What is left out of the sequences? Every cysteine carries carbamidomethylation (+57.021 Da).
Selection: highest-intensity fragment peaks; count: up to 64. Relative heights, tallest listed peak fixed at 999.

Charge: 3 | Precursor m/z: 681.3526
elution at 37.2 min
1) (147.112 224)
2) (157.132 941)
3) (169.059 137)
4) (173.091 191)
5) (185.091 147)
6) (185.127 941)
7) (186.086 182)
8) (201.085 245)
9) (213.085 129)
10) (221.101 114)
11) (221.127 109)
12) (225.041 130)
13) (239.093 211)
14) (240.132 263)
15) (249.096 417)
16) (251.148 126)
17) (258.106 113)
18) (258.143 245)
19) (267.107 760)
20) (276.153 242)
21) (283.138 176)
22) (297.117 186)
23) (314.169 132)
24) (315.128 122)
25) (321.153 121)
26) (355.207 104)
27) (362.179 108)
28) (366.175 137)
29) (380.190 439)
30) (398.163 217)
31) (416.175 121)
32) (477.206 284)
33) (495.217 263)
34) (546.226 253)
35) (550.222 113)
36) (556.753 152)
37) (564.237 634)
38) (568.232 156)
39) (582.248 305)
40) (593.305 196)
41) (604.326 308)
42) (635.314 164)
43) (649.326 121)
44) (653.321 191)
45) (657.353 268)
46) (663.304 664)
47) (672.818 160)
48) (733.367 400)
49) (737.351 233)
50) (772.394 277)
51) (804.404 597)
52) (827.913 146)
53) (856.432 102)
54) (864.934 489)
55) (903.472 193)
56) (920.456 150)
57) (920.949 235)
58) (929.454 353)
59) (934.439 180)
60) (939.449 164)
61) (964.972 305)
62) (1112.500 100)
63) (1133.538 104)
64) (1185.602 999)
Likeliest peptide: LAEGQTEKPGQVAEGSAIEK
Certainty: 99%
Chemical formula: C86H144N24O33 | Protein: Thyroid hormone receptor associated protein 3b (thrap3b, A0A671U448) | Protein's organism: Sparus aurata | Precursor neutral mass: 2041.036 Da | Order not shown by the fragments: G4-Q5, T6-E7, P9-Q11, G15-I18
Annotated peaks: y1 147.112, a2 157.132, int(AE-CO) 173.091, b2 185.127, int(GQ) 186.086, int(AE) 201.085, int(AEG) 258.106, y2-H2O 258.143, y2 276.153, int(PGQ) 283.138, int(EGQ-H2O) 297.117, b3 314.169, int(EGQ) 315.128, int(EGQT) 416.175, y12²⁺ 593.305, y6 604.326, y13²⁺ 657.353, y7 733.367, y15²⁺ 772.394, y8 804.404, y16-NH3²⁺ 827.913, y17²⁺ 864.934, y9 903.472, y18-H2O²⁺ 920.456, y18-NH3²⁺ 920.949, y18²⁺ 929.454, y19²⁺ 964.972, y12 1185.602

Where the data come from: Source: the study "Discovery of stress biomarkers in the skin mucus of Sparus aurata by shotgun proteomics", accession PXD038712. Origin (species): Sparus aurata. The sample: material: skin mucus; treatment: repeated net-handling. Digestion: trypsin. Note that the instrument was Q Exactive.